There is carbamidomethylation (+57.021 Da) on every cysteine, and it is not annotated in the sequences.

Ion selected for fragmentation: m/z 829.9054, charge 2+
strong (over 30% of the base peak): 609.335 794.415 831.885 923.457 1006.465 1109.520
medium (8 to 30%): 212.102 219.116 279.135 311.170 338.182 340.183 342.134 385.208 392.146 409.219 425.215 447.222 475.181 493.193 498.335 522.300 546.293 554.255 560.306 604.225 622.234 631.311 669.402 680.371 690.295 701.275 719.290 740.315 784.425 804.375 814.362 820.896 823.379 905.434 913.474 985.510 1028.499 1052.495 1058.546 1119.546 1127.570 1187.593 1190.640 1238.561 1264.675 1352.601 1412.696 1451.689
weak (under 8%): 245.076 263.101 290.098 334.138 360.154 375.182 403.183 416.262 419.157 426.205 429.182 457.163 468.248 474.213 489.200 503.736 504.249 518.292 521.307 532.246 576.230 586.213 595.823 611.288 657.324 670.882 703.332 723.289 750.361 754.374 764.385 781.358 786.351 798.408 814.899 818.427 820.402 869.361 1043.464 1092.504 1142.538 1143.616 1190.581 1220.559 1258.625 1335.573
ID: M[Oxidation]VN[Deamidated]GLVDEDGNPLLR - 0.90
Calculated monoisotopic mass: 1657.7981 Da
Precursor mass error: -1.1 ppm
Cleavages seen: 8 of 14
Order not fixed by the main ion series: M1-V2, N3-G4, G10-N11, P12-R15
Assignments: y4 (498.335); y6 (669.402); y7 (784.425); y8 (913.474); y9 (1028.499); y10 (1127.570); y13 (1412.696); b4 (419.157); b5 (532.246); b6 (631.311); a2 (219.116); a3 (334.138); a5 (504.249); prec-H2O++ (820.896)

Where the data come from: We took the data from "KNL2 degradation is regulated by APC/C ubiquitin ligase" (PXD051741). The sample originates from Arabidopsis thaliana. Experimental condition: extract: IgG bead affinity purification, in-gel tryptic digest. Peptides were produced with trypsin as the protease. Acquisition was done on maXis.